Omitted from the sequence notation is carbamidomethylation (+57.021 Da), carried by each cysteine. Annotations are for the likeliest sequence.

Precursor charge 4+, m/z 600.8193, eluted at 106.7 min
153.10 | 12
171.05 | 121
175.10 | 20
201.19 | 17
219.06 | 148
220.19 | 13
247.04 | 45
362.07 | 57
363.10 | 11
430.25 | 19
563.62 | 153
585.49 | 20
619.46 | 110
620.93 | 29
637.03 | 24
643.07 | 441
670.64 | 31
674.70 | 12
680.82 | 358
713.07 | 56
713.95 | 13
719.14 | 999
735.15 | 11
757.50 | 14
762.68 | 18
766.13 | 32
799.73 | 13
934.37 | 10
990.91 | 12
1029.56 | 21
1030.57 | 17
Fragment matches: 175.10: y1; 430.25: y4; 563.62: y10^2+; 620.93: y11^2+; 670.64: y12^2+; 585.49: y15^3+; 619.46: y16^3+; 643.07: y17^3+; 680.82: y18^3+; 719.14: y19^3+; 247.04: b2; 362.07: b3; 171.05: y3-H2O^2+; 219.06: a2; 363.10: b3 isotope
Candidate peptides:
#1 DMDIATREEVDVLRDLVAALR (prob. 99%)
Elemental formula: C101H174N30O35S
Monoisotopic mass: 2399.2479 Da
Error: +0.1 ppm
Cleavages seen: 10 of 20
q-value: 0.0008
Protein match: Accessory factor UbiK family protein (BK022_25400, A0A1S1P0E7)
Taxon: Methylorubrum extorquens
Measured neutral mass: 2399.248 Da

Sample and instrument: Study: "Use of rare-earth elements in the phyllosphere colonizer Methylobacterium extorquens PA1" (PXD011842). Taxon: Methylorubrum extorquens PA1. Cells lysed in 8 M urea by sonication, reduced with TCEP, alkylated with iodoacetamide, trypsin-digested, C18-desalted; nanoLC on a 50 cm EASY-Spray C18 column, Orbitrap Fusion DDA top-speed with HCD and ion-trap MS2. Sample details: strain: PA1; material: bacterial cells. Proteolytic enzyme: trypsin. Run on Orbitrap Fusion, fragmented with HCD. MS2 resolution: low (0.5 m/z tolerance).